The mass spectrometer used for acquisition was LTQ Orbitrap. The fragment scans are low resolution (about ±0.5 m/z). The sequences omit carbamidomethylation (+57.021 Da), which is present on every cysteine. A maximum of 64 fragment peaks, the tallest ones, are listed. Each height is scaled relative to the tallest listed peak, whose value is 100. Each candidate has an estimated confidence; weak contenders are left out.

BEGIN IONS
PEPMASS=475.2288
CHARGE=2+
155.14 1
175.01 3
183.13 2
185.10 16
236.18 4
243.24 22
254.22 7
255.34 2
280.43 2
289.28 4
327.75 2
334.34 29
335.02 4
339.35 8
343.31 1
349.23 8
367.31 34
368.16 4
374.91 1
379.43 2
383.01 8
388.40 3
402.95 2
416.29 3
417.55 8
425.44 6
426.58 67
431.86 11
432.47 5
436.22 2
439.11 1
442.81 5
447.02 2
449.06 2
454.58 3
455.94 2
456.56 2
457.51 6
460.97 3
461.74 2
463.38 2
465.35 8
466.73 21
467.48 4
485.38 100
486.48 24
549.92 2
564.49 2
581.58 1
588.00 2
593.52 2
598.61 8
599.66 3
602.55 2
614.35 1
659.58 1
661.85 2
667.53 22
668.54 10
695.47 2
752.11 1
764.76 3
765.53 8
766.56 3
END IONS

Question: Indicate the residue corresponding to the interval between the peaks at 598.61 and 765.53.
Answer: Subtraction gives 166.92, which matches the residue mass of serine (S) with phosphorylation (167.00).

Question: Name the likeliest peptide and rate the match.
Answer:
1. SPS[+79.9663]LPVNR - confident

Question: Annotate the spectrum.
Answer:
185.10: b2
243.24: y4++
254.22: b3-H3PO4
289.28: y2
334.34: b3-H2O or y6-H3PO4++
367.31: b4-H3PO4
368.16: b4-H3PO4 isotope
383.01: y7-H3PO4++
388.40: y3
426.58: precursor-H3PO4++
431.86: y7++
465.35: b4
485.38: y4
486.48: y4 isotope
598.61: y5
599.66: y5 isotope
667.53: y6-H3PO4
668.54: y6-H3PO4 isotope
764.76: y7-H3PO4
765.53: y6
766.56: y6 isotope